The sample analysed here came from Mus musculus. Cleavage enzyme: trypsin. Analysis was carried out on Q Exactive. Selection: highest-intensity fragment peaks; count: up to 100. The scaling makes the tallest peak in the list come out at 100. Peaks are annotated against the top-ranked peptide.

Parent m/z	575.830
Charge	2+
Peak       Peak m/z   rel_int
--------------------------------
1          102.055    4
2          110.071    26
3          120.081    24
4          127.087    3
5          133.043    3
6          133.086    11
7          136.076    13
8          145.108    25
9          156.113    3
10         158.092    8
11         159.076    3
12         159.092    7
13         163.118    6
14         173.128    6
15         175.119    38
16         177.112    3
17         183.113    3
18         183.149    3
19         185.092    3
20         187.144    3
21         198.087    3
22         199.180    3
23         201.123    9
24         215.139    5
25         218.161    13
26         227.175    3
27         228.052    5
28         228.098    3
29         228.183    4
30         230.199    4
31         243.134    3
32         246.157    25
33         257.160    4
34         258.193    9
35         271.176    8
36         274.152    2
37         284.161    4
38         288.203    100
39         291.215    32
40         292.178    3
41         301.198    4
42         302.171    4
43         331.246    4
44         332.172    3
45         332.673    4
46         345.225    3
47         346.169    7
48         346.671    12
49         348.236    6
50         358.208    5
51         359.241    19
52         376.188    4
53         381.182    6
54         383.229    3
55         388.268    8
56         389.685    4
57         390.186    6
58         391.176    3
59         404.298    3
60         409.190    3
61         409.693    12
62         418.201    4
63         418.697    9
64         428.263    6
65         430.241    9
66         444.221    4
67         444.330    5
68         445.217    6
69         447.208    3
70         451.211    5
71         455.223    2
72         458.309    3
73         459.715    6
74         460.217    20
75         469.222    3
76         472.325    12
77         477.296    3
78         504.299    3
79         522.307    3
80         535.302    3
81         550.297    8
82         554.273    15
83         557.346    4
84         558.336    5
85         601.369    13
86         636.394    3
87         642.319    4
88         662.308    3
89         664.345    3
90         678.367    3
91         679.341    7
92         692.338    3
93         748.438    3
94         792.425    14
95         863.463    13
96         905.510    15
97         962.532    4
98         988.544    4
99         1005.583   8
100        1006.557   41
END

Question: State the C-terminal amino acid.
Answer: R, arginine.

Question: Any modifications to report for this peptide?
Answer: Reportable modification: yes; an iTRAQ 4-plex tag on the N-terminus.

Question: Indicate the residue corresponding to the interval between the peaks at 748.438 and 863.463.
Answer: Delta = 115.025; match: aspartate (D) (residue mass 115.027).

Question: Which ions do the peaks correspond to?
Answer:
  175.119 y1
  288.203 y2
  550.297 y4
  679.341 y5
  792.425 y6
  905.510 y7
  246.157 b1
  359.241 b2
  472.325 b3
  601.369 b4
  748.438 b5
  863.463 b6
  158.092 y1-NH3
  271.176 y2-NH3
  662.308 y5-NH3
  218.161 a1
  331.246 a2
  444.330 a3
  376.188 int FDL
  102.055 E immonium
  120.081 F immonium
  145.108 intact tag

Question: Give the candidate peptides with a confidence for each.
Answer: [iTRAQ4plex]-TILEFDLR
Match confidence: 99%

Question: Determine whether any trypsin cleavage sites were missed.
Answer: There are none.

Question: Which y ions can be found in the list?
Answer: y1, y2, y4, y5, y6 and y7.